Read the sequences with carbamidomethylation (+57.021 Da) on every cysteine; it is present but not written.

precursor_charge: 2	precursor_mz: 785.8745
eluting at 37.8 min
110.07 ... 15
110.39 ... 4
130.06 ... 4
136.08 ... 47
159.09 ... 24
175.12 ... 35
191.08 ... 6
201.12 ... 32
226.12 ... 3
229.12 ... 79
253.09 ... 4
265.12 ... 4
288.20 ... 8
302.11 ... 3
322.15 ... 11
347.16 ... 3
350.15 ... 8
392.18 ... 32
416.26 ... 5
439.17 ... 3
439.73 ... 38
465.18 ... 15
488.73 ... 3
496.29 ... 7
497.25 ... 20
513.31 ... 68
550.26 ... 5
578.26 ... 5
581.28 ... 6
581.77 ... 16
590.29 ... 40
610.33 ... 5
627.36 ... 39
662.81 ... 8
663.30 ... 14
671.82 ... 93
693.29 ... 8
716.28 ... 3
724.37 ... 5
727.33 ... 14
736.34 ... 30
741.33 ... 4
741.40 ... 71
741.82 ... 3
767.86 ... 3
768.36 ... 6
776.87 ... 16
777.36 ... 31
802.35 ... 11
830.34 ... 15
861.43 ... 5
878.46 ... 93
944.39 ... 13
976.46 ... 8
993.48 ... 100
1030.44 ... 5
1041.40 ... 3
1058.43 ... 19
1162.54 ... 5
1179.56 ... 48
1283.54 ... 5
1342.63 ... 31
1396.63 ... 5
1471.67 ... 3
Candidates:
* VEYWDHNNPQIR	99%
Modified residues: none | Matched intensity: 97% | Cleavages seen: 11 of 11 | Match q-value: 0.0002 | Neutral mass: 1569.734 Da
Fragment assignments: 175.12 is y1, 288.20 is y2, 416.26 is y3, 513.31 is y4, 627.36 is y5, 741.40 is y6, 878.46 is y7, 439.73 is y7^2, 993.48 is y8, 497.25 is y8^2, 1179.56 is y9, 590.29 is y9^2, 1342.63 is y10, 671.82 is y10^2, 1471.67 is y11, 736.34 is y11^2, 229.12 is b2, 392.18 is b3, 578.26 is b4, 693.29 is b5, 830.34 is b6, 944.39 is b7, 1058.43 is b8, 1283.54 is b10, 1396.63 is b11, 496.29 is y4-NH3, 610.33 is y5-NH3, 724.37 is y6-NH3, 861.43 is y7-NH3, 976.46 is y8-NH3, 488.73 is y8-NH3^2, 1162.54 is y9-NH3, 581.28 is y9-H2O^2, 581.77 is y9-NH3^2, 662.81 is y10-H2O^2, 663.30 is y10-NH3^2, 727.33 is y11-H2O^2, 1041.40 is b8-NH3, 201.12 is a2, 550.26 is a4, 802.35 is a6, 1030.44 is a8, 776.87 is parent-H2O^2, 777.36 is parent-NH3^2, 226.12 is internal PQ, 253.09 is internal DH, 302.11 is internal WD, 322.15 is internal YW-CO, 350.15 is internal YW, 439.17 is internal WDH, 465.18 is internal YWD, 110.07 is imm H, 136.08 is imm Y, 159.09 is imm W

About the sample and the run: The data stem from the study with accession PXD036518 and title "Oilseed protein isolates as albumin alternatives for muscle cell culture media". Experimental condition: organism: Brassica napus; material: rapeseed protein isolate; extract: alkaline extraction, acid precipitation, soluble at pH 7.2, ultrafiltration 3 kDa. The enzyme used for digestion was trypsin. Acquired on Orbitrap Exploris 480 with HCD.